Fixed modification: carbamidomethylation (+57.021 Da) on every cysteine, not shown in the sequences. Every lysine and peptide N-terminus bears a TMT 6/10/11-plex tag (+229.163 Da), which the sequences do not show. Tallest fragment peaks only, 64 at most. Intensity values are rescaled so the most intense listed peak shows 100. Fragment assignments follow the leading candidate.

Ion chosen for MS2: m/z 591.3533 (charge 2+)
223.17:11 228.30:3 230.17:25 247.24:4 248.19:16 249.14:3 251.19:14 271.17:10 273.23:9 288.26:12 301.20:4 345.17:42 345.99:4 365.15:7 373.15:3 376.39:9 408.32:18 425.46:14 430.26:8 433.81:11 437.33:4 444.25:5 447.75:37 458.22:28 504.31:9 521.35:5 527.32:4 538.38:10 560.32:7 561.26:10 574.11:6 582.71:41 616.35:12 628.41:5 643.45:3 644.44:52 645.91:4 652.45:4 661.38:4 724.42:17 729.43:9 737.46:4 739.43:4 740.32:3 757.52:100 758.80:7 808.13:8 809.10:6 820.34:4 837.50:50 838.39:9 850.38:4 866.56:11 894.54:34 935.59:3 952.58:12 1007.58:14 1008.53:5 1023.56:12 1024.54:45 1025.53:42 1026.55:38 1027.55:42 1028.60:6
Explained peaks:
| m/z | ion |
|---|---|
| 271.17 | y2-NH3 |
| 288.26 | y2 |
| 345.17 | b1 |
| 408.32 | y3-NH3 |
| 425.46 | y3 |
| 430.26 | a2 |
| 447.75 | b5(2+) |
| 458.22 | b2 |
| 504.31 | b6(2+) |
| 521.35 | y4-NH3 |
| 538.38 | y4 |
| 582.71 | precursor-H2O(2+) |
| 616.35 | a3 |
| 644.44 | b3 |
| 724.42 | y5 |
| 729.43 | a4 |
| 739.43 | b4-H2O |
| 757.52 | b4 |
| 837.50 | y6 |
| 838.39 | y6 iso1 |
| 866.56 | a5 |
| 894.54 | b5 |
| 1007.58 | b6 |
| 1008.53 | b6 iso1 |
Peptide: DLWLHIR
Certainty: 0.99
Close rivals: none
Formula: C53[13C]4H89N14[15N]O12 | Explained intensity: 57% | Precursor neutral mass: 1180.692 Da

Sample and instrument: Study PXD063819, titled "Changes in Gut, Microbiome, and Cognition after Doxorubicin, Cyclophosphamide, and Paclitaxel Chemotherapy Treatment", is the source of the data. Species sampled: Mus musculus. Proteolysis: trypsin. Measured on Orbitrap Eclipse. The fragment scans are low resolution (about ±0.5 m/z).